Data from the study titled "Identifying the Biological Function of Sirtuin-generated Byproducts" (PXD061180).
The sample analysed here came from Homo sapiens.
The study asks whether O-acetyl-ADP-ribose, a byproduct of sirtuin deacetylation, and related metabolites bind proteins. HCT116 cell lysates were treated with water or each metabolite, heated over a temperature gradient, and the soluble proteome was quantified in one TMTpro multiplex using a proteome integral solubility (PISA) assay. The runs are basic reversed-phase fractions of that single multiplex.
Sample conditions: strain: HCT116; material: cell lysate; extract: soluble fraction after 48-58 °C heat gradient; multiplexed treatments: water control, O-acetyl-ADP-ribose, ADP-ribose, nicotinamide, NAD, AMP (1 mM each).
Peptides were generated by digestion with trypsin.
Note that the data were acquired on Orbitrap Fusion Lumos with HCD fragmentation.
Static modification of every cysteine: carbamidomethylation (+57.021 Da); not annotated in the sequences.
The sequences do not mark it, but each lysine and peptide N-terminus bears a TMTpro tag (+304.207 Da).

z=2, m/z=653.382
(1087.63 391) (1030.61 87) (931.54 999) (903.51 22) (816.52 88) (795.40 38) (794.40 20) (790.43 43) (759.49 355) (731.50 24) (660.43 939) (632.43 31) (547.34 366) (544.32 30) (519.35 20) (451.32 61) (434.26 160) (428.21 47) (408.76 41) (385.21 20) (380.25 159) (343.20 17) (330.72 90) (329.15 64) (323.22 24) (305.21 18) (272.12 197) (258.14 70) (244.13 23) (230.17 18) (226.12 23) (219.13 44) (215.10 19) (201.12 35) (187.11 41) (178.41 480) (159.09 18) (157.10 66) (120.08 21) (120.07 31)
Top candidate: EILVGDVGVT
Confidence: 0.99
Could also be: -
Molecular formula: C52[13C]7H101N11[15N]2O19
Explained intensity: 78%
Cleavages seen: 9 of 9
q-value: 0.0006
Neutral mass: 1304.749 Da
Stretches of unproven order: none
Assigned peaks:
| m/z | ion |
|---|---|
| 120.07 | y1 |
| 219.13 | y2 |
| 434.26 | b1 |
| 547.34 | b2 |
| 660.43 | b3 |
| 759.49 | b4 |
| 816.52 | b5 |
| 931.54 | b6 |
| 1030.61 | b7 |
| 1087.63 | b8 |
| 201.12 | y2-H2O |
| 258.14 | y3-H2O |
| 519.35 | a2 |
| 632.43 | a3 |
| 731.50 | a4 |
| 157.10 | int(VG) |
| 187.11 | int(DV-CO) |
| 215.10 | int(DV) |
| 272.12 | int(VGD) |
| 329.15 | int(GDVG) |
| 385.21 | int(LVGD) |
| 305.21 | intact tag |